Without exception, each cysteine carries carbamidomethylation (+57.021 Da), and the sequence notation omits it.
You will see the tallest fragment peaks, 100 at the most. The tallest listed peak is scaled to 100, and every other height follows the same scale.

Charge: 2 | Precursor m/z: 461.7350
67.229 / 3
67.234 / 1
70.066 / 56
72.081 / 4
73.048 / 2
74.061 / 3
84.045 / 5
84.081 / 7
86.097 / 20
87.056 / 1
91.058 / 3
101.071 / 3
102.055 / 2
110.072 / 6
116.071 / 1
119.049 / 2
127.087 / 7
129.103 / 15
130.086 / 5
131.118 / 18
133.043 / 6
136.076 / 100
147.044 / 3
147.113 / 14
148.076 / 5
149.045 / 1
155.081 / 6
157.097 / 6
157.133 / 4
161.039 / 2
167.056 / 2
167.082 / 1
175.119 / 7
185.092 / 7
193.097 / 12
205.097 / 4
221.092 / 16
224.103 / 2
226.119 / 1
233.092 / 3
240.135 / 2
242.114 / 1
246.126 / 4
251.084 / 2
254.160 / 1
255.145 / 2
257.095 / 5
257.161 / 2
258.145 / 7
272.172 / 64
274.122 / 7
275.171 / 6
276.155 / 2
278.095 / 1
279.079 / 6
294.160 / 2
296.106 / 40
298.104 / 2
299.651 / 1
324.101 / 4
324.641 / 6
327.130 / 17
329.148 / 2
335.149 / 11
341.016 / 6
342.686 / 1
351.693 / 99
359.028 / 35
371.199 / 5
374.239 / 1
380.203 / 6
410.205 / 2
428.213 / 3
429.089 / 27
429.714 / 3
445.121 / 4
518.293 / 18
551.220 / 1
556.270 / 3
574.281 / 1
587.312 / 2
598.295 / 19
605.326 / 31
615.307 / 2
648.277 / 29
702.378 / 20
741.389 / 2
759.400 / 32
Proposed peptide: YGPSGSVQK
Conf.: 0.99
Mods: none
Formula: C40H63N11O14
Monoisotopic mass: 921.4556 Da
Precursor error: -0.2 ppm
Matched intensity: 56%
Bonds covered: 7 of 8
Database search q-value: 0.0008
Species: Nezara viridula
Stretches of unproven order: G5-S6
Annotated peaks: 70.07 (P immonium) | 72.08 (V immonium) | 84.05 (Q-17 immonium) | 84.08 (K-17 immonium) | 101.07 (Q immonium) | 127.09 (int(GP-28)) | 129.10 (y(1)-18) | 130.09 (y(1)-17) | 136.08 (Y immonium) | 147.11 (y(1)) | 155.08 (int(GP)) | 157.10 (int(PS-28)) | 167.08 (int(PS-18)) | 185.09 (int(PS)) | 193.10 (a(2)) | 221.09 (b(2)) | 224.10 (int(GPS-18)) | 242.11 (int(GPS)) | 257.16 (y(2)-18) | 258.15 (y(2)-17) | 275.17 (y(2)) | 294.16 (y(6)-18(2+)) | 329.15 (int(PSGS)) | 342.69 (y(7)-18(2+)) | 351.69 (y(7)(2+)) | 371.20 (y(8)-18(2+)) | 374.24 (y(3)) | 380.20 (y(8)(2+)) | 428.21 (int(PSGSV)) | 518.29 (y(5)) | 556.27 (int(PSGSVQ)) | 587.31 (y(6)-18) | 605.33 (y(6)) | 702.38 (y(7)) | 741.39 (y(8)-18) | 759.40 (y(8))

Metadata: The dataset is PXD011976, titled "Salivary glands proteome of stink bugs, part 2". The sample under study is from Nezara viridula. Experimental condition: material: salivary glands; sex and stage: mature female; extract: soluble protein extract, trypsin digest. The enzyme used for digestion was trypsin. The data come from Q Exactive Plus.